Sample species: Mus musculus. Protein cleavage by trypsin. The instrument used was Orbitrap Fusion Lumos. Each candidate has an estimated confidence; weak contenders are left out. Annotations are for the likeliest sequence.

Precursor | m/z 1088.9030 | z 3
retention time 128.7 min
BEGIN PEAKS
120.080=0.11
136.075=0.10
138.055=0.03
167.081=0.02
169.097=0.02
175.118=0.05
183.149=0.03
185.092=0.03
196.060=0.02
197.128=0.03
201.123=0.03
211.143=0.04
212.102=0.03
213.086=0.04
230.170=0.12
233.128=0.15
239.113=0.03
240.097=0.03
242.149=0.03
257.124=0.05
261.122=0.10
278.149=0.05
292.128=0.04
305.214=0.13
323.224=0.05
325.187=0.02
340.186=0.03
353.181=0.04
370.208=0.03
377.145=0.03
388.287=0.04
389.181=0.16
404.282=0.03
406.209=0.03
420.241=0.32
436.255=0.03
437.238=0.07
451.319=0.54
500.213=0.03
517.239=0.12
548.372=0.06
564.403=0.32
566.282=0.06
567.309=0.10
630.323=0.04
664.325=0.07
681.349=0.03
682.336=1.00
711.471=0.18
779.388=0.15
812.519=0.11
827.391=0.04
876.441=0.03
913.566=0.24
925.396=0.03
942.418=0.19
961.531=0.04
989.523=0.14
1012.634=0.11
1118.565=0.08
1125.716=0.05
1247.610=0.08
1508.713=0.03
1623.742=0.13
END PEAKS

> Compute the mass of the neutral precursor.
3263.687 Da [(m/z − 1.00728) × 3].

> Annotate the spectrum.
* 451.319 = y1 +K(+304.21)
* 564.403 = y2 +I
* 711.471 = y3 +F
* 812.519 = y4 +T
* 913.566 = y5 +T
* 1012.634 = y6 +V
* 1125.716 = y7 +L
* 420.241 = b1 +(+304.21)-N(+0.98)
* 567.309 = b2 +F
* 682.336 = b3 +D
* 779.388 = b4 +P
* 876.441 = b5 +P
* 989.523 = b6 +I
* 1118.565 = b7 +E
* 1247.610 = b8 +E
* 1508.713 = b10 +FN
* 1623.742 = b11 +D
* 664.325 = b3-18
* 961.531 = a6
* 183.149 = int PI-28
* 185.092 = int DP-28
* 201.123 = int VT
* 211.143 = int PI
* 213.086 = int DP
* 233.128 = int PY-28
* 242.149 = int QL
* 257.124 = int QQ
* 261.122 = int PY
* 292.128 = int YQ
* 340.186 = int PIE
* 370.208 = int QQL
* 377.145 = int FND
* 389.181 = int PYQ
* 437.238 = int PPIE
* 517.239 = int PYQQ
* 566.282 = int PPIEE
* 630.323 = int PYQQL
* 120.080 = immonium F
* 136.075 = immonium Y
* 305.214 = intact tag

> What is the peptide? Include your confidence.
- (+304.21)-N(+0.98)FDPPIEEFNDPYQQLVTTFIK(+304.21) | 0.99

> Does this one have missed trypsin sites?
No, none.

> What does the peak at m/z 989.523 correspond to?
m/z 989.523 is due to b6, that is, the first 6 residues (NFDPPI), charge 1+.

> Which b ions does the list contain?
b1, b2, b3, b4, b5, b6, b7, b8, b10 and b11.

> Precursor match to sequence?
With a calculated m/z of 1088.9035, the error comes to -0.5 ppm.